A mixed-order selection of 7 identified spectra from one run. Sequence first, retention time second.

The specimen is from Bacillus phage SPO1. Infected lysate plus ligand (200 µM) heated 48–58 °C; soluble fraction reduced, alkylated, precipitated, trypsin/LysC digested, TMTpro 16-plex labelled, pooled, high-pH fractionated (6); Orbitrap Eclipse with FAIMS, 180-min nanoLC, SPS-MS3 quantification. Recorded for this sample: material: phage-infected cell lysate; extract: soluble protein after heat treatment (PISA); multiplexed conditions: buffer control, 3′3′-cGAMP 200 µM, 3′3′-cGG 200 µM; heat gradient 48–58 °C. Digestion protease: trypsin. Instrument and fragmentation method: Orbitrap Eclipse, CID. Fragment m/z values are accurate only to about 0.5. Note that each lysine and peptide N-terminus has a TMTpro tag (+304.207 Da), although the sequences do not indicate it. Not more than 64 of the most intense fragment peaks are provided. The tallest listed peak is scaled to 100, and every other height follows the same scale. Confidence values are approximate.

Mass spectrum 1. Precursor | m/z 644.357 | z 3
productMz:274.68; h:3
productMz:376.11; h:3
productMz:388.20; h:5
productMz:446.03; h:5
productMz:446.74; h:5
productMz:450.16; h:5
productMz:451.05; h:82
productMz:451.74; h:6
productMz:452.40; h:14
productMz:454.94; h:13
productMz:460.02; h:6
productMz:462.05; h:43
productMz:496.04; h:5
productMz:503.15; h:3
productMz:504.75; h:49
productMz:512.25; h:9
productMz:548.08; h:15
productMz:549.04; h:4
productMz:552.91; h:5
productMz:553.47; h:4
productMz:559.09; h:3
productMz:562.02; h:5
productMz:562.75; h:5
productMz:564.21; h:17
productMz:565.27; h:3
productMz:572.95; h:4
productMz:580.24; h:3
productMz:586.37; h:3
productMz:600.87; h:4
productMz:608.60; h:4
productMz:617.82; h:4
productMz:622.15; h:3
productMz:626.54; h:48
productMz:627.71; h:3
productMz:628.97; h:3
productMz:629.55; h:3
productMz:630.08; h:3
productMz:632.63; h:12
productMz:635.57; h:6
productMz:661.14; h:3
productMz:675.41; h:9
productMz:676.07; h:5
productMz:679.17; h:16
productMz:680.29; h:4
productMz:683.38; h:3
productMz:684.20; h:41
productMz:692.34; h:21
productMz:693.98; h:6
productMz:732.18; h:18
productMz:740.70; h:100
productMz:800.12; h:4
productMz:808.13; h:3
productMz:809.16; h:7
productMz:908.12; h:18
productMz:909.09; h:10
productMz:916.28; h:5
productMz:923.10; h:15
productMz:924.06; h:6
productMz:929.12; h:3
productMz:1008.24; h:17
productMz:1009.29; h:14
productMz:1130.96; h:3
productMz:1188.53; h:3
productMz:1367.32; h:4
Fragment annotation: 451.05: y1; 564.21: y2; 679.17: y3; 808.13: y4; 462.05: y5²⁺; 512.25: y6²⁺; 809.16: b4; 454.94: b5²⁺; 626.54: b8²⁺; 1367.32: b9; 684.20: b9²⁺; 740.70: b10²⁺; 661.14: y3-H2O; 496.04: b6-H2O²⁺; 675.41: y9²⁺ or b9-H2O²⁺; 732.18: b10-H2O²⁺ or b10-NH3²⁺; 565.27: y2+i; 680.29: y3+i
Putative IDs:
* EFIDVTNEDLK (very strong, 99%)
Eluted at 140.0 min

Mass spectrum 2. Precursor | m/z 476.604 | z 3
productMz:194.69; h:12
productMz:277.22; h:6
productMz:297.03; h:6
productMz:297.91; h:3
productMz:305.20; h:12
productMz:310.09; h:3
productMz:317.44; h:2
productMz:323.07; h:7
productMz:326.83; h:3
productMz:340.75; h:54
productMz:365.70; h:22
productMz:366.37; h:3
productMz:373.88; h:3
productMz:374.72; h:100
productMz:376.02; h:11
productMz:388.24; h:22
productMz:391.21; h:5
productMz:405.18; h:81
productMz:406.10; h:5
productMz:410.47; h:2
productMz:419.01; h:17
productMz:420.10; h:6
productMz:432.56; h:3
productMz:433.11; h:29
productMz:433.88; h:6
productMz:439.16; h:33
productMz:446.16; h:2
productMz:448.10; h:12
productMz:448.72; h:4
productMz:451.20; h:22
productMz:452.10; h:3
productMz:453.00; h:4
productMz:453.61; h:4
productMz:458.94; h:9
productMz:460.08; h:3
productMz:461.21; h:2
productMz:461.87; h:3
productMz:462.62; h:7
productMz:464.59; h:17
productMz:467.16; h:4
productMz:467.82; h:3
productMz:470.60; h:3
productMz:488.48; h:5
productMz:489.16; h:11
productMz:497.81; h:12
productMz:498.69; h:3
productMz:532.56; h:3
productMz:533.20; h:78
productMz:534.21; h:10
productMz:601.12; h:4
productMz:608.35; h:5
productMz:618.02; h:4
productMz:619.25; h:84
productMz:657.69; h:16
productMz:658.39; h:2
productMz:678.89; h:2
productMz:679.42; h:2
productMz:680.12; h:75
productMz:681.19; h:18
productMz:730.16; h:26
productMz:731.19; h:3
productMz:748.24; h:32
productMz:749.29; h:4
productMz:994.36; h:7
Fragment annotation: 451.20: y1; 680.12: y3; 340.75: y3²⁺; 462.62: y5²⁺; 433.11: b1; 619.25: b3; 748.24: b4; 374.72: b4²⁺; 439.16: b5²⁺; 730.16: b4-H2O; 365.70: b4-H2O²⁺; 405.18: a1 or y4²⁺; 489.16: b6²⁺ or y6-H2O²⁺; 452.10: y1+i; 681.19: y3+i; 749.29: b4+i
Putative IDs:
* QADEQTK (strong, 95%)
Eluted at 103.5 min

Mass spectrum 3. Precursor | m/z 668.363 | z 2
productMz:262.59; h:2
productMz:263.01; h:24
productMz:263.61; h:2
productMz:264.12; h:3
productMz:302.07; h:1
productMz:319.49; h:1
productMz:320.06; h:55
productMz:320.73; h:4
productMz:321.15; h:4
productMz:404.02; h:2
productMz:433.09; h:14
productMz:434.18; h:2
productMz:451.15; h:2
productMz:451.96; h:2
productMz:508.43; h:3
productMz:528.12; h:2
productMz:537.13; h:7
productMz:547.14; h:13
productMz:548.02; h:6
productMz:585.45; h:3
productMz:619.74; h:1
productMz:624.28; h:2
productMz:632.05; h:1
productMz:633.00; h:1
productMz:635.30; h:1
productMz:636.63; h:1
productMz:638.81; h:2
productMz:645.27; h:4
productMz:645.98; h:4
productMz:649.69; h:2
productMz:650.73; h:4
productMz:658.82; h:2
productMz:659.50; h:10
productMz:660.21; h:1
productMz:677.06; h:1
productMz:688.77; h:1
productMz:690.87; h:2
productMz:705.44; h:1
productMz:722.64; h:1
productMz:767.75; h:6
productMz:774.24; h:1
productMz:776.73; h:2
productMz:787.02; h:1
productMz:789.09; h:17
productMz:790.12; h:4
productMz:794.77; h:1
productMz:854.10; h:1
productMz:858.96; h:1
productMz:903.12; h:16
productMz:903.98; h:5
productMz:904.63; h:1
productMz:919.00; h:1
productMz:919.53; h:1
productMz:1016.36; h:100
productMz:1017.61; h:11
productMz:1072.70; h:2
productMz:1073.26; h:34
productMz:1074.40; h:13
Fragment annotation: 263.01: y2; 320.06: y3; 404.02: b1; 789.09: b5; 903.12: b6; 1016.36: b7; 1073.26: b8; 433.09: y4 or a2; 547.14: y5 or a3; 659.50: parent-H2O²⁺; 790.12: b5+i; 903.98: b6+i; 1074.40: b8+i
Putative IDs:
* VGNDVNIGPF (very strong, 99%)
Eluted at 149.9 min

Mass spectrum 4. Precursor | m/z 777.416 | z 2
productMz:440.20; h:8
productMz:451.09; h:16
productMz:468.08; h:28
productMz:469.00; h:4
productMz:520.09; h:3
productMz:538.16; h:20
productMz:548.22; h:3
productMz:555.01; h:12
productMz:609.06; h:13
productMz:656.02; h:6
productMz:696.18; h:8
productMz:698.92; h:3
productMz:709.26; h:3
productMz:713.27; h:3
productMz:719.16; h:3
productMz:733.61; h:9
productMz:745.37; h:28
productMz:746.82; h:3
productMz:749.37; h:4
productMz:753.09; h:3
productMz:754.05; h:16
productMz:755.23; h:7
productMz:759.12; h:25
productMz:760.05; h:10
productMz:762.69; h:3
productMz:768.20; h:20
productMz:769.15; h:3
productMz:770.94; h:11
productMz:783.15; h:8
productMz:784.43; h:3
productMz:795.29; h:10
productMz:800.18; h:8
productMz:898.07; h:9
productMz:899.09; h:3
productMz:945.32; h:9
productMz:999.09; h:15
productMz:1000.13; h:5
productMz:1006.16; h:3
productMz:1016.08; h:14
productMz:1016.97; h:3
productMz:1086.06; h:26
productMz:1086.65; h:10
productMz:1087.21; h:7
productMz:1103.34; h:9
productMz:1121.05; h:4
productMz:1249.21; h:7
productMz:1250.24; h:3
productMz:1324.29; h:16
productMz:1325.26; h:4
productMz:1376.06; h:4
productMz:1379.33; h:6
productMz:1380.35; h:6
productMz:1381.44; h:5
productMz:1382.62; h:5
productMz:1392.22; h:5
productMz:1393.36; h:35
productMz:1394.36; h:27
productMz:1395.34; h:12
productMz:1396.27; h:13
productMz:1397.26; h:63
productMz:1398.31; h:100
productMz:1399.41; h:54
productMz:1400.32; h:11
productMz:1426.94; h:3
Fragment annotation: 451.09: y1; 538.16: y2; 609.06: y3; 696.18: y4; 783.15: y5; 898.07: y6; 999.09: y7; 1086.06: y8; 468.08: b1; 555.01: b2; 656.02: b3; 770.94: b4; 945.32: b6; 1016.08: b7; 1103.34: b8; 520.09: y2-H2O; 753.09: b4-H2O; 768.20: parent-H2O²⁺; 469.00: b1+i; 899.09: y6+i; 1000.13: y7+i; 1016.97: b7+i
Putative IDs:
* YSTDSSASK (very strong, 99%)
Eluted at 31.7 min

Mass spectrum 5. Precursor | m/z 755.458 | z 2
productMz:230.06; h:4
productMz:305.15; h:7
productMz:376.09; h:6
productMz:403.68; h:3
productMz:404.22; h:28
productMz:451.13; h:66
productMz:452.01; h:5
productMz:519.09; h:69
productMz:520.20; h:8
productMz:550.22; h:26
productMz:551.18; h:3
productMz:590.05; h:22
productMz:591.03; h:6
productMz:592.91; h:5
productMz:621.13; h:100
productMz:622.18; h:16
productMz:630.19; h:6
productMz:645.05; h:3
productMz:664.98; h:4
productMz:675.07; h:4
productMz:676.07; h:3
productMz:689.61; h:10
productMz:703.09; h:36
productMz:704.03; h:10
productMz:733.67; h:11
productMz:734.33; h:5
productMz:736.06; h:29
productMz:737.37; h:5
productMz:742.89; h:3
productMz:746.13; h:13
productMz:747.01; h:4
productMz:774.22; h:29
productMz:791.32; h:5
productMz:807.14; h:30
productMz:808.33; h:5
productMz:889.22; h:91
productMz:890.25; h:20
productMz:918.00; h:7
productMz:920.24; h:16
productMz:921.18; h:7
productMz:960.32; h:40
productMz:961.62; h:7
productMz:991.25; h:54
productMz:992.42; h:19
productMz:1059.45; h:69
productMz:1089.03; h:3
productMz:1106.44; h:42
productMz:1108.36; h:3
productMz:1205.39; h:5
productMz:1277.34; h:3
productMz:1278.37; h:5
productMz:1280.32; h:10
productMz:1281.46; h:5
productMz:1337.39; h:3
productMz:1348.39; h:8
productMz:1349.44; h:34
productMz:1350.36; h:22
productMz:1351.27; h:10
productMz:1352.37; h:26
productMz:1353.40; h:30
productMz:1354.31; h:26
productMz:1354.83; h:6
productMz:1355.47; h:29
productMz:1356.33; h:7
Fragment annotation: 451.13: y1; 550.22: y2; 621.13: y3; 736.06: y4; 807.14: y5; 920.24: y6; 991.25: y7; 1106.44: y8; 519.09: b2; 590.05: b3; 703.09: b4; 774.22: b5; 889.22: b6; 960.32: b7; 1059.45: b8; 376.09: a1; 404.22: b1 or y5²⁺; 746.13: parent-H2O²⁺; 452.01: y1+i; 520.20: b2+i; 551.18: y2+i; 591.03: b3+i; 622.18: y3+i; 704.03: b4+i; 808.33: y5+i; 890.25: b6+i; 921.18: y6+i; 992.42: y7+i
Putative IDs:
* VDALADAVK (very strong, 99%)
Eluted at 125.4 min

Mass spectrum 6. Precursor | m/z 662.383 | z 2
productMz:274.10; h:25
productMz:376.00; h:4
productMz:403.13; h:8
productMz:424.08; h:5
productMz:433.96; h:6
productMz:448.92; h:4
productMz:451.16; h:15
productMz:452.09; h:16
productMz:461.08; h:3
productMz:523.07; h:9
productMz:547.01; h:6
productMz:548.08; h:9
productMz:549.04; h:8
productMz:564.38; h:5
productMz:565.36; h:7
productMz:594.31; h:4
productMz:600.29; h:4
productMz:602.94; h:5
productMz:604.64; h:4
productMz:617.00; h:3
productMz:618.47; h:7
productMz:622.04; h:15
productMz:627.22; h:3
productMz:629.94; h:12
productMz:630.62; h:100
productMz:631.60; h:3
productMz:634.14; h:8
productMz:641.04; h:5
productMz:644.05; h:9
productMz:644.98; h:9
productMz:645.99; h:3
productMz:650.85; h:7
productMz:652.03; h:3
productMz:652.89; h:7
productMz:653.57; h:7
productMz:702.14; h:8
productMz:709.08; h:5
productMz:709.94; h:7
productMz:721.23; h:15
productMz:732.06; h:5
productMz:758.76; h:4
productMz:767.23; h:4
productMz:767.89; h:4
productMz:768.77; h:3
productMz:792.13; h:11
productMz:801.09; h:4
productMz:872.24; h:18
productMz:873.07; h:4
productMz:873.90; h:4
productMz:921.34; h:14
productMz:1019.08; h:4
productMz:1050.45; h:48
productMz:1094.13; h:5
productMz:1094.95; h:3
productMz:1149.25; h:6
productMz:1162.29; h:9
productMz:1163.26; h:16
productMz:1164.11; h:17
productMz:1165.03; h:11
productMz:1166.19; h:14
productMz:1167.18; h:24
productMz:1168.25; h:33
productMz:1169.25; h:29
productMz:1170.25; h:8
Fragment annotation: 274.10: y2; 403.13: y3; 702.14: y6; 872.24: y8; 452.09: b1; 523.07: b2; 622.04: b3; 721.23: b4; 921.34: b6; 1050.45: b7; 424.08: a1; 594.31: a3; 873.07: y8+i
Putative IDs:
* FAVVAEEVR (very strong, 99%)
Eluted at 117.0 min

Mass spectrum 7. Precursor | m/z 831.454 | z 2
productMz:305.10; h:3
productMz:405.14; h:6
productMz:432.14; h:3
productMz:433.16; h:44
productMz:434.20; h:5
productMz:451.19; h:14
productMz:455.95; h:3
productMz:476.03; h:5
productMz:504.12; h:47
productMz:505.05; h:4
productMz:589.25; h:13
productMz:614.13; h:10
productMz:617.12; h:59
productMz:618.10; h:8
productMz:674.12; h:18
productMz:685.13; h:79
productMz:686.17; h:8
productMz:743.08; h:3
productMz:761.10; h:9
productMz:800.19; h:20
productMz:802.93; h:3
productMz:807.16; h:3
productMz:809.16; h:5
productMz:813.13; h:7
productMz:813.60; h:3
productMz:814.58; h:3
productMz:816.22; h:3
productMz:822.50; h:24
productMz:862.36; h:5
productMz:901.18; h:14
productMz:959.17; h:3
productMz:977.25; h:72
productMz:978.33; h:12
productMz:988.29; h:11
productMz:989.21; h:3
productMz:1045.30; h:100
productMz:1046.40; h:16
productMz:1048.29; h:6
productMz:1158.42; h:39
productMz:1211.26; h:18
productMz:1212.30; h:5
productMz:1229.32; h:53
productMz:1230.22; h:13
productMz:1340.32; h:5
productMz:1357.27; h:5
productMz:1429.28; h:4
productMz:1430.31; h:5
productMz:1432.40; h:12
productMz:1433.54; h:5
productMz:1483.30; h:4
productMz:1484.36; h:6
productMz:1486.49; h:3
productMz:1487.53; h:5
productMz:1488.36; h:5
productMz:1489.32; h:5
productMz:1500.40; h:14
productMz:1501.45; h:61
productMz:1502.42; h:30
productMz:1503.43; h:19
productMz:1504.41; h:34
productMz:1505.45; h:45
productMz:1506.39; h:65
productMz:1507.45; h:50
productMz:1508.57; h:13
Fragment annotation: 614.13: y2; 685.13: y3; 800.19: y4; 901.18: y5; 988.29: y6; 1045.30: y7; 1158.42: y8; 1229.32: y9; 504.12: b2; 617.12: b3; 674.12: b4; 761.10: b5; 862.36: b6; 977.25: b7; 1048.29: b8; 1211.26: b9; 743.08: b5-H2O; 959.17: b7-H2O; 405.14: a1; 476.03: a2; 589.25: a3; 433.16: b1 or y1-H2O; 451.19: y1 or y5²⁺; 822.50: parent-H2O²⁺; 505.05: b2+i; 618.10: b3+i; 686.17: y3+i; 978.33: b7+i; 989.21: y6+i; 1046.40: y7+i; 1230.22: y9+i
Putative IDs:
* QAIGSTDAM(diox)K (strong, 90%)
Eluted at 53.2 min